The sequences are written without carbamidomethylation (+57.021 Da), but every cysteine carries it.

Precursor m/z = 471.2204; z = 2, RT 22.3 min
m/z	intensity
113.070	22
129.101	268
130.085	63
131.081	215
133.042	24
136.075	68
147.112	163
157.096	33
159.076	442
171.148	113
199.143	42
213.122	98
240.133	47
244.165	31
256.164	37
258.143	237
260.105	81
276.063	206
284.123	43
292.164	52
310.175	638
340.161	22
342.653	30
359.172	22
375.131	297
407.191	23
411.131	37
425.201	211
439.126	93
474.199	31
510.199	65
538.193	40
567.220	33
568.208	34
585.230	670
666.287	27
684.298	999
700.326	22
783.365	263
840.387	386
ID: TGVVCDYK (0.99)
PTMs: only the fixed ones; Calculated mass: 940.4324 Da; Intensity explained: 95%; Backbone bonds with an ion: 7 of 7; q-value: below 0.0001; Neutral mass: 940.426 Da
Peak annotations:
| m/z | ion |
|---|---|
| 147.11 | y1 |
| 310.18 | y2 |
| 425.20 | y3 |
| 585.23 | y4 |
| 684.30 | y5 |
| 342.65 | y5^2 |
| 783.37 | y6 |
| 840.39 | y7 |
| 159.08 | b2 |
| 258.14 | b3 |
| 129.10 | y1-H2O |
| 130.09 | y1-NH3 |
| 292.16 | y2-H2O |
| 407.19 | y3-H2O |
| 567.22 | y4-H2O |
| 568.21 | y4-NH3 |
| 666.29 | y5-H2O |
| 240.13 | b3-H2O |
| 131.08 | a2 |
| 157.10 | internal GV |
| 171.15 | internal VV-CO |
| 199.14 | internal VV |
| 256.16 | internal GVV |
| 260.11 | internal VC |
| 276.06 | internal CD |
| 359.17 | internal VVC |
| 375.13 | internal VCD |
| 439.13 | internal CDY |
| 474.20 | internal VVCD |
| 538.19 | internal VCDY |
| 133.04 | C(cam) immonium |
| 136.08 | Y immonium |

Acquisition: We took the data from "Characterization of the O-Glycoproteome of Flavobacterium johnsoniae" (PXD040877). Sample: Flavobacterium johnsoniae UW101. Recorded for this sample: strain: UW101; material: soluble fraction; extract: SDS-PAGE gel bands, trypsin digest. Proteolysis: trypsin. Note that the instrument was Orbitrap Fusion Lumos.